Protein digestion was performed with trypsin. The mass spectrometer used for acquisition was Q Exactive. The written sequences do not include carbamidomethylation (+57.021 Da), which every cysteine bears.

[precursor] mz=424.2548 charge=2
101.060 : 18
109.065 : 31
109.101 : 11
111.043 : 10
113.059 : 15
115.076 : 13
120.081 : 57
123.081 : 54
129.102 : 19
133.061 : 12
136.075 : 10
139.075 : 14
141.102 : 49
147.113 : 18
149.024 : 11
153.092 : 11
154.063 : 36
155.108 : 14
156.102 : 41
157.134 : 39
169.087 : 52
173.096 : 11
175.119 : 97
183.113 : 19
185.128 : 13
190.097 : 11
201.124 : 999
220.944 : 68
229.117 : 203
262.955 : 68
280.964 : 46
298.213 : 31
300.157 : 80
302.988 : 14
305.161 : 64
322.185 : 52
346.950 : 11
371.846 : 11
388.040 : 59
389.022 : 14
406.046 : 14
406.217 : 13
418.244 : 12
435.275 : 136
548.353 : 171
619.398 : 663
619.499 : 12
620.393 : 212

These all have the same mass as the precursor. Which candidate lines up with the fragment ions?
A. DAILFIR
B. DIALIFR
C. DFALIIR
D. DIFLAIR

DIALIFR, option B.

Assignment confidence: confident, 98%
What each peak is: immonium F 120.081; internal IA-CO 157.134; y1 175.119; internal IA 185.128; a2 201.124; b2 229.117; internal IAL 298.213; b3 300.157; y2-NH3 305.161; y2 322.185; y3-NH3 418.244; y3 435.275; y4 548.353; y5 619.398